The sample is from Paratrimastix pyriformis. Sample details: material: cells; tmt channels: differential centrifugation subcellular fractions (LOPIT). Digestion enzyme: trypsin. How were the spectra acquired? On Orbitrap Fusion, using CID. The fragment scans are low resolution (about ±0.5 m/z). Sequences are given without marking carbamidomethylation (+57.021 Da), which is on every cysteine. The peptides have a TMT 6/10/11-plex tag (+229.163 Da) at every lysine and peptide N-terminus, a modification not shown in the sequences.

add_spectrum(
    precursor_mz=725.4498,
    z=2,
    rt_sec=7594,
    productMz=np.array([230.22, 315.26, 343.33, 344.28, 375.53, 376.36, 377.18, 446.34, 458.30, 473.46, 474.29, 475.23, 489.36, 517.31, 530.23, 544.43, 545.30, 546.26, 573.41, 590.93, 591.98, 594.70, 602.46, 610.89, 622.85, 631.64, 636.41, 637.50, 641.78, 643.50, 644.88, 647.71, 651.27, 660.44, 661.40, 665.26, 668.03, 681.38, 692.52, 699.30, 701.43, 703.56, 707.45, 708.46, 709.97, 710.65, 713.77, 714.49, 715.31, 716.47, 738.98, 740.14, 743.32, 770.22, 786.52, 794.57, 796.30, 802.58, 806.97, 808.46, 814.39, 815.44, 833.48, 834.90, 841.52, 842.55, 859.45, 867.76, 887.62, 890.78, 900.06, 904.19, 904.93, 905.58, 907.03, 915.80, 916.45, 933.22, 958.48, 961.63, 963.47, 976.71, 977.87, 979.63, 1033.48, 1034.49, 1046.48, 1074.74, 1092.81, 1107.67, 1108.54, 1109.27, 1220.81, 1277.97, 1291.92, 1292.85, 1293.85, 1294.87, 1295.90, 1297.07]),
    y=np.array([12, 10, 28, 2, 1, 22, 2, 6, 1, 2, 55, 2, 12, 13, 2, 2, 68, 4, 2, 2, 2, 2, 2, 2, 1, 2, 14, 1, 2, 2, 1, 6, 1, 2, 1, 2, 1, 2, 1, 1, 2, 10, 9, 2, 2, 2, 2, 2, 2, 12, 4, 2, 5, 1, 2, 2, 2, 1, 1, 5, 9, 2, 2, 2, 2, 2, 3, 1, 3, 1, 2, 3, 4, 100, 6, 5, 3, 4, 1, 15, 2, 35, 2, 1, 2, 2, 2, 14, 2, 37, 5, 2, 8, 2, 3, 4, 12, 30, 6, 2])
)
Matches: {"LMAPTAFLK": "firm"}
Modifications: only the fixed ones; Elemental formula: C63[13C]8H118N12[15N]2O15S; Error: +1.3 ppm; Backbone bonds with an ion: 8 of 8; Measured neutral mass: 1448.885 Da; Specificity: one end was not made by the enzyme; Residues the ladder does not order: none
Ions assigned:
ion	m/z
a1	315.26
b1	343.33
y1	376.36
y1 13C	377.18
a2	446.34
b2	474.29
b2 13C	475.23
y2	489.36
a3	517.31
b3	545.30
b3 13C	546.26
y3	636.41
y3 13C	637.50
y4	707.45
y4 13C	708.46
parent-H2O(2+)	716.47
b5	743.32
a6	786.52
y5	808.46
b6	814.39
b6 13C	815.44
y6-H2O	887.62
y6	905.58
b7	961.63
y7	976.71
y7 13C	977.87
b8	1074.74
y8	1107.67
y8 13C	1108.54